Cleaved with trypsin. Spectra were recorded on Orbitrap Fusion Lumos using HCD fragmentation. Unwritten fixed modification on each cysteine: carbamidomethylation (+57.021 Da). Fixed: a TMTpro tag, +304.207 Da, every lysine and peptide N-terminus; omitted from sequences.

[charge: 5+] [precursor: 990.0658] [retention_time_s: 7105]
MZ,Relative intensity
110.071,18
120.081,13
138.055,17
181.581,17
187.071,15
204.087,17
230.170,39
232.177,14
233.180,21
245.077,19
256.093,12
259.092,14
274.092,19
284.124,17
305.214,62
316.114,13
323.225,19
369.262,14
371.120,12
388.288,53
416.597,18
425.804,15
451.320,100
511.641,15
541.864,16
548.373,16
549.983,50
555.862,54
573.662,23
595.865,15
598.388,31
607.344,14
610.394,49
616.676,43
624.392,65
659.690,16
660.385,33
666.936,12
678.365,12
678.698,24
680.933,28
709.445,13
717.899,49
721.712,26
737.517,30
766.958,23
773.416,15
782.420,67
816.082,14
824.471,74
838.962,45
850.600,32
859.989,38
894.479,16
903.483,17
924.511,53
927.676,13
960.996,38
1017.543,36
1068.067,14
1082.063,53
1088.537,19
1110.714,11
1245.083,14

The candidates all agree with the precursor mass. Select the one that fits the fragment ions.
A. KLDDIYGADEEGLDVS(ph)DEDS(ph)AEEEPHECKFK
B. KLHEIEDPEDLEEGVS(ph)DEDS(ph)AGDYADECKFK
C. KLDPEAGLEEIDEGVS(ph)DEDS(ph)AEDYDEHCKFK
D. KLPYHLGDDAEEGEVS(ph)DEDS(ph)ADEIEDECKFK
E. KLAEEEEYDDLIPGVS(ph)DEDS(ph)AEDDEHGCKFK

D (KLPYHLGDDAEEGEVS(ph)DEDS(ph)ADEIEDECKFK).

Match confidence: near certain, 99%
Assigned peaks:
y1	451.320
b9^2+	824.471
y7^2+	782.420
b5^2+	624.392
intact tag	305.214
b4^2+	555.862
b11^2+	924.511
b14^2+	1082.063
b9^3+	549.983
y6^2+	717.899
y8^2+	838.962
b11^3+	616.676
b10^2+	859.989
y10^2+	960.996
b13^2+	1017.543
y5^2+	660.385
b2	850.600
y2	598.388
b1	737.517
b6^2+	680.933
b14^3+	721.712
b13^3+	678.698
b10^3+	573.662
b8^2+	766.958
y13-98^2+	1088.537
internal DE	245.077
b5^3+	416.597
H immonium	110.071
y9^2+	903.483
b12^3+	659.690
y9-18^2+	894.479
b2^2+	425.804
b8^3+	511.641
y7-18^2+	773.416
internal DA	187.071
y4^2+	595.865
internal EE	259.092
b1^2+	369.262
F immonium	120.081
b7^2+	709.445
internal DAE	316.114
b4	1110.714